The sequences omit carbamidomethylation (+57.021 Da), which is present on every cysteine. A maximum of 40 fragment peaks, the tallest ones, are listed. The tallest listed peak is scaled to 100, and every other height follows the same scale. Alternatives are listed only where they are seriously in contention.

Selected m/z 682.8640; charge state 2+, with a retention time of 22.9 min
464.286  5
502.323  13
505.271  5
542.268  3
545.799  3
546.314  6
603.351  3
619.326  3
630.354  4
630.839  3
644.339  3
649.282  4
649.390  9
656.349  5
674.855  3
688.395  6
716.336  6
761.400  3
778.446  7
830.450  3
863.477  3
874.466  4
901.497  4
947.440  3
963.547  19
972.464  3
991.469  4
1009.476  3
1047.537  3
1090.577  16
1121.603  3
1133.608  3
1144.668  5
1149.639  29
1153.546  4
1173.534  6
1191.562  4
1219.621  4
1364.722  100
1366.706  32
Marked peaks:
502.32 y_4
649.39 y_5
778.45 y_6
963.55 y_8
1149.64 y_9
716.34 b_6
761.40 y_6-NH3
630.35 y_10-H2O^2
630.84 y_10-NH3^2
1364.72 prec
Match: SQWGKEFLIEK
Match confidence: 99%
PTMs: none | Elemental formula: C64H97N15O18 | Calculated mass: 1363.7136 Da | Mass error: -0.1 ppm | Explained intensity: 55% | Bonds covered: 5 of 10 | Protein's organism: Homo sapiens | Residues whose order the peaks leave open: S1-Q2, G4-K5, L8-K11

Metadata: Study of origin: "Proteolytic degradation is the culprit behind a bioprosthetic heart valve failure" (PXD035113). Sample source (organism): Homo sapiens. Cleavage enzyme: trypsin. Instrument | maXis.